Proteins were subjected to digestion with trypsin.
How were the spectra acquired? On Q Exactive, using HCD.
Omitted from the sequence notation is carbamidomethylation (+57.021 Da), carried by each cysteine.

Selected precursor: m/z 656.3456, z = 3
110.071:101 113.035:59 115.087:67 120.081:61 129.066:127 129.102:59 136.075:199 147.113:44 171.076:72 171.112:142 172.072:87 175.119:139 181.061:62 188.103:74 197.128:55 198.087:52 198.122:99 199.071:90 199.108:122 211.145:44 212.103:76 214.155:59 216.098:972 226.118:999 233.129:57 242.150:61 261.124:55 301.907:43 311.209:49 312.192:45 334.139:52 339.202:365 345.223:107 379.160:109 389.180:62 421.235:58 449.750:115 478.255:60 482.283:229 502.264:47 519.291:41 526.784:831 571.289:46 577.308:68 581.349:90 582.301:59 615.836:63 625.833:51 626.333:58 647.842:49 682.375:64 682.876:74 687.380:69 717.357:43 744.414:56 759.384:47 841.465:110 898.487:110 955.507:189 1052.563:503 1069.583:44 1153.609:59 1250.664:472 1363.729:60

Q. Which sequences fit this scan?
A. TNYPQLPTPGGPYVHAVR
Assignment confidence: confident

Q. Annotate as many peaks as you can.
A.
| m/z | ion |
|---|---|
| 226.12 | PQ internal |
| 216.10 | b2 |
| 526.78 | y10++ |
| 1052.56 | y10 |
| 1250.66 | y12 |
| 339.20 | PQL internal |
| 482.28 | y4 |
| 136.08 | imm(Y) |
| 955.51 | y9 |
| 171.11 | AV internal |
| 175.12 | y1 |
| 199.11 | PT internal |
| 449.75 | y8++ |
| 841.47 | y7 |
| 898.49 | y8 |
| 379.16 | b3 |
| 345.22 | y3 |
| 110.07 | imm(H) |
| 198.12 | PQ-CO internal |
| 199.07 | b2-NH3 |
| 581.35 | y5 |
| 212.10 | PGG internal |
| 188.10 | a2 |
| 682.88 | y13++ isotope |
| 577.31 | y11++ |
| 682.38 | y13++ |
| 389.18 | YPQ internal |
| 242.15 | QL internal |
| 478.26 | y9++ |
| 1363.73 | y13 |
| 1153.61 | y11 |
| 214.16 | QL-CO internal |
| 626.33 | y12++ isotope |
| 421.24 | y7++ |
| 233.13 | y4-NH3++ |
| 744.41 | y6 |
| 261.12 | YP internal |
| 198.09 | b2-H2O |
| 625.83 | y12++ |
| 502.26 | YPQL internal |
| 571.29 | PGGPYV internal |
| 312.19 | LPT internal |
| 211.15 | LP internal |
| 717.36 | b6 |

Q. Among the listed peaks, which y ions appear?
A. y1, y3, y4, y5, y6, y7, y8, y9, y10, y11, y12 and y13.

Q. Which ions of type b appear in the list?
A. b2, b3 and b6.